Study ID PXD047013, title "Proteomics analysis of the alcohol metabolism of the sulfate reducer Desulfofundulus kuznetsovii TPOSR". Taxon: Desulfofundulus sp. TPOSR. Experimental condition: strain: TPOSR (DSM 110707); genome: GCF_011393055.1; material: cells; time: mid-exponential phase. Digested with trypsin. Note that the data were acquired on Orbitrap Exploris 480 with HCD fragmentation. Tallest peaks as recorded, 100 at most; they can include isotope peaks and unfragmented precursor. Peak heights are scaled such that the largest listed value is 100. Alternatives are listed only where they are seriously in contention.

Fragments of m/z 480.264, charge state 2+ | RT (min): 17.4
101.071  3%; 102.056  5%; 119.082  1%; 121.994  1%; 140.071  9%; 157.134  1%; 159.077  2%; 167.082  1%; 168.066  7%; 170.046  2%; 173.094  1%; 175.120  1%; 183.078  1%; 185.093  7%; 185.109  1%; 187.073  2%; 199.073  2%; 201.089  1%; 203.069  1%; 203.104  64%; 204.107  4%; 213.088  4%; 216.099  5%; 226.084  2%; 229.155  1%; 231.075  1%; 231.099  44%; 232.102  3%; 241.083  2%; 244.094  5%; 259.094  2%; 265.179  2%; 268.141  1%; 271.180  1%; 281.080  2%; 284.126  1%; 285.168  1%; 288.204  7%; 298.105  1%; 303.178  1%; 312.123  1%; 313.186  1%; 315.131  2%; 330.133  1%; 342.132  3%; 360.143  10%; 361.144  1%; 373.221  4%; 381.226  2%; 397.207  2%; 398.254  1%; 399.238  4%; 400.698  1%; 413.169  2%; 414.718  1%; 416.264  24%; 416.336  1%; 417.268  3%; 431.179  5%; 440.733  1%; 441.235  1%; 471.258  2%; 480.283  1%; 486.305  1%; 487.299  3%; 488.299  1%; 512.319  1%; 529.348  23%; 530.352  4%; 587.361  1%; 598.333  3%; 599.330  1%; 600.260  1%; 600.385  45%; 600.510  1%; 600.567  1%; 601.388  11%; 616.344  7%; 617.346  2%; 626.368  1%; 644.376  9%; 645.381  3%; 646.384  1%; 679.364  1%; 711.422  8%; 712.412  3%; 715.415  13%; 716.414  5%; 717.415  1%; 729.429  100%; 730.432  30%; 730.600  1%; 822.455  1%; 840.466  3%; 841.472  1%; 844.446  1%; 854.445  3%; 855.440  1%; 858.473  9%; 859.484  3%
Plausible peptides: {"TEEAIQRL": "near certain, 99%"}
Elemental formula: C40H70N12O15
Calculated mass: 958.5084 Da
Matched intensity: 76%
Protein: Adenylylsulfate reductase subunit A (SAMN02745219_03058, A0A1M6L506)
Protein positions: 321-328
Neutral mass: 958.513 Da
Peptide ends: one end was not made by the enzyme
Order taken from the database: none
Identified fragments: 101.071 imm Q, 102.056 imm E, 173.094 EA-CO internal, 183.078 EA-H2O internal, 201.089 EA internal, 203.104 a2+, 204.107 a2+ isotope, 213.088 b2-H2O+, 231.099 b2+, 232.102 b2+ isotope, 241.083 EE-H2O internal, 259.094 EE internal, 265.179 y4++, 271.180 y2-NH3+, 285.168 QR internal, 288.204 y2+, 312.123 EEA-H2O internal, 313.186 AIQ internal, 330.133 EEA internal, 342.132 b3-H2O+, 360.143 b3+, 361.144 b3+ isotope, 398.254 y3-H2O+, 399.238 y3-NH3+, 413.169 b4-H2O+, 414.718 b7++, 416.264 y3+, 417.268 y3+ isotope, 431.179 b4+, 471.258 prec-H2O++, 512.319 y4-NH3+, 529.348 y4+, 530.352 y4+ isotope, 600.385 y5+, 601.388 y5+ isotope, 711.422 y6-H2O+, 729.429 y6+, 730.432 y6+ isotope, 840.466 y7-H2O+, 841.472 y7-H2O+ isotope, 858.473 y7+, 859.484 y7+ isotope